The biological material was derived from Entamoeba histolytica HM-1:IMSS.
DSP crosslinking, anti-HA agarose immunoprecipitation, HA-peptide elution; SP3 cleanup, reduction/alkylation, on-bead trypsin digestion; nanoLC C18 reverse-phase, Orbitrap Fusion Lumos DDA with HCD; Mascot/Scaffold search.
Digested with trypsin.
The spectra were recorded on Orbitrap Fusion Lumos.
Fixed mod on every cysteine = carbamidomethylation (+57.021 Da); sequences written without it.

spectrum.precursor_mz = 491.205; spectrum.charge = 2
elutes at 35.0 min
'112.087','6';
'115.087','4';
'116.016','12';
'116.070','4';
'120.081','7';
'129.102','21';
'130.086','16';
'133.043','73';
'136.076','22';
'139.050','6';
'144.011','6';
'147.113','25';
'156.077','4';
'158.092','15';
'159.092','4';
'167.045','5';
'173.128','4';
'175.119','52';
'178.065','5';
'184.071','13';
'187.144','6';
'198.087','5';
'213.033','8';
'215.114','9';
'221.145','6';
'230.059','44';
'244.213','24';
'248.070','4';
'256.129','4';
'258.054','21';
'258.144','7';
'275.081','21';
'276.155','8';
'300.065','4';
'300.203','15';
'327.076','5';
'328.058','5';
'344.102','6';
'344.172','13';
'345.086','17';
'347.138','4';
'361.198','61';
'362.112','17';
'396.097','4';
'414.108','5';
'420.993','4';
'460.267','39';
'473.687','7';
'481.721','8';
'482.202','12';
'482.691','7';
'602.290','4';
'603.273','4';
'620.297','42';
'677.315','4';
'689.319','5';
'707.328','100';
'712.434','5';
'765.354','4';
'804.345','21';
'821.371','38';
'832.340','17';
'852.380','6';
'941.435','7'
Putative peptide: CNSCVWR
Reliability: 0.99
Mods: only the fixed ones
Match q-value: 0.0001
Protein: 3-ketoacyl-CoA synthase (EHI_158240, C4M2E3)
Position in protein: 485-491
Species: Entamoeba histolytica
Observed mass: 980.395 Da
Fragment ions: 175.119: y1, 361.198: y2, 460.267: y3, 620.297: y4, 707.328: y5, 821.371: y6, 275.081: b2, 362.112: b3, 158.092: y1-NH3, 344.172: y2-NH3, 602.290: y4-H2O, 603.273: y4-NH3, 689.319: y5-H2O, 804.345: y6-NH3, 258.054: b2-NH3, 344.102: b3-H2O, 345.086: b3-NH3, 133.043: a1, 482.202: precursor-H2O++, 482.691: precursor-NH3++, 230.059: internal SC-H2O, 248.070: internal SC, 347.138: internal SCV, 112.087: imm R-NH3, 159.092: imm W